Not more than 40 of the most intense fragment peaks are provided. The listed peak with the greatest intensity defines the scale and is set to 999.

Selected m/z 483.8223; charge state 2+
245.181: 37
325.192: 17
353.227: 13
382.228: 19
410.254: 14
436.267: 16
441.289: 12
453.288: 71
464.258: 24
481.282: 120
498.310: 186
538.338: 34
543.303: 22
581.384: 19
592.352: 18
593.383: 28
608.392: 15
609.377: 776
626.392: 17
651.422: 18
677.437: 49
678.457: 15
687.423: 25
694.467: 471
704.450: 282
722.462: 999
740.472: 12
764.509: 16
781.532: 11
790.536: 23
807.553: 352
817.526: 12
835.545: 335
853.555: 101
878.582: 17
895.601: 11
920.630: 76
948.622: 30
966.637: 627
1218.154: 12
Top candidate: RAPVGKLLL
Match confidence: 99%
Chemical formula: C45H83N13O10
Bonds covered: 5 of 8
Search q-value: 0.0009
Source protein: Protocadherin-23 (DCHS2, Q6V1P9)
Measured neutral mass: 965.630 Da
What each peak is:
245.181: 37 "y2"
325.192: 17 "b3"
353.227: 13 "b7-NH3²⁺"
382.228: 19 "n/a"
410.254: 14 "n/a"
436.267: 16 "n/a"
441.289: 12 "n/a"
453.288: 71 "a5"
464.258: 24 "b5-NH3"
481.282: 120 "b5"
498.310: 186 "n/a"
538.338: 34 "n/a"
543.303: 22 "n/a"
581.384: 19 "a6"
592.352: 18 "b6-NH3"
593.383: 28 "n/a"
608.392: 15 "n/a"
609.377: 776 "b6"
626.392: 17 "n/a"
651.422: 18 "n/a"
677.437: 49 "n/a"
678.457: 15 "n/a"
687.423: 25 "n/a"
694.467: 471 "a7"
704.450: 282 "b7-H2O"
722.462: 999 "b7"
740.472: 12 "n/a"
764.509: 16 "n/a"
781.532: 11 "n/a"
790.536: 23 "n/a"
807.553: 352 "a8"
817.526: 12 "b8-H2O"
835.545: 335 "b8"
853.555: 101 "n/a"
878.582: 17 "n/a"
895.601: 11 "n/a"
920.630: 76 "n/a"
948.622: 30 "n/a"
966.637: 627 "precursor"
1218.154: 12 "n/a"

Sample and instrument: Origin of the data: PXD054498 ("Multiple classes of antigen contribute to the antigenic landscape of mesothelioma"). Origin (species): Homo sapiens. Sample details: material: pleural effusion cells; clinical group: epithelioid malignant pleural mesothelioma; extract: HLA class I peptides (W6/32 immunoprecipitation). A protease was not used on the sample before the peptides were measured. Tandem mass spectra were obtained on Bruker Daltonics timsTOF series.